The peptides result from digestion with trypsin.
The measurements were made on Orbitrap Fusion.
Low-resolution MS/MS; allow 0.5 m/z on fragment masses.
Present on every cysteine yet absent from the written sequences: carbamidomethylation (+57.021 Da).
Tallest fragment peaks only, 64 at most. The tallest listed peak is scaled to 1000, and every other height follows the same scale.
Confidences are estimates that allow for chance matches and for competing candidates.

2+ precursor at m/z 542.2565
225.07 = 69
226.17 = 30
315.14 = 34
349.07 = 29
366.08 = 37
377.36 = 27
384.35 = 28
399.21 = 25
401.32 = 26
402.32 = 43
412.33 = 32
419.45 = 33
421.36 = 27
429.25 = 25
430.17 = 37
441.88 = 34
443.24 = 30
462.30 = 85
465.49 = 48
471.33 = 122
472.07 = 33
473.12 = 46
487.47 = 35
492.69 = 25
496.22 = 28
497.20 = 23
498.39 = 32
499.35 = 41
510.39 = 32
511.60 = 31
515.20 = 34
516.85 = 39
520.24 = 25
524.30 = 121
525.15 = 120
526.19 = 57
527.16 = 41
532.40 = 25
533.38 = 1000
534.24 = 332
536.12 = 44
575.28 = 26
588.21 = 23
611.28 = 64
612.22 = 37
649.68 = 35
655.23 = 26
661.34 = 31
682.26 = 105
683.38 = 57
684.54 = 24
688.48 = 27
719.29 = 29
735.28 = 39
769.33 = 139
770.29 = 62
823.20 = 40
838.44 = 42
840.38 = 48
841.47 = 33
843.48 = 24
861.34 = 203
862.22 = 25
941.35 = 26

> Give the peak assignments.
b4	315.14
y3	349.07
b5	402.32
y9-H2O++	462.30
y9++	471.33
y4	496.22
p-H2O++	533.38
b7	588.21
y5	611.28
y6	682.26
y6 isotope	683.38
b8	735.28
y7	769.33
y7 isotope	770.29
y8	840.38
y8 isotope	841.47
y9	941.35

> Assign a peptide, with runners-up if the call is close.
  AATASADFSSR (confidence 99%)